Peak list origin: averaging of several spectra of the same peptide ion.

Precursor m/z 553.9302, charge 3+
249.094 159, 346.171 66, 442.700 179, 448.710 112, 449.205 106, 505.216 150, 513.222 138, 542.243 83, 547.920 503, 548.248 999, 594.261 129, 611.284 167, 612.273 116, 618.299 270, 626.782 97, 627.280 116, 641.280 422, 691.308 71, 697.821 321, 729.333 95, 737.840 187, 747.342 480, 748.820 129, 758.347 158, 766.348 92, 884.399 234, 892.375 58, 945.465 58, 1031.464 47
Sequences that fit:
1) QHISYFHEIDQDK | almost certain, 99%
Calculated mass: 1658.7689 Da
Residues the ladder does not order: S4-Y5, D10-K13
Fragment matches:
ion	m/z
y4	505.22
y5	618.30
y6	747.34
y7	884.40
y7++	442.70
y8	1031.46
y10++	641.28
y11++	697.82
y12++	766.35
y6-H2O	729.33
b2-NH3	249.09
b4-NH3	449.21
b5-H2O	611.28
b5-NH3	612.27
b6-H2O	758.35
b8-NH3++	513.22
b10-H2O++	626.78
b11-NH3++	691.31
b12-NH3++	748.82
prec-H2O+++	547.92
prec-NH3+++	548.25
b10-H2O++ 13C	627.28

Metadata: Source organism: Zea mays. Fragmented using CID.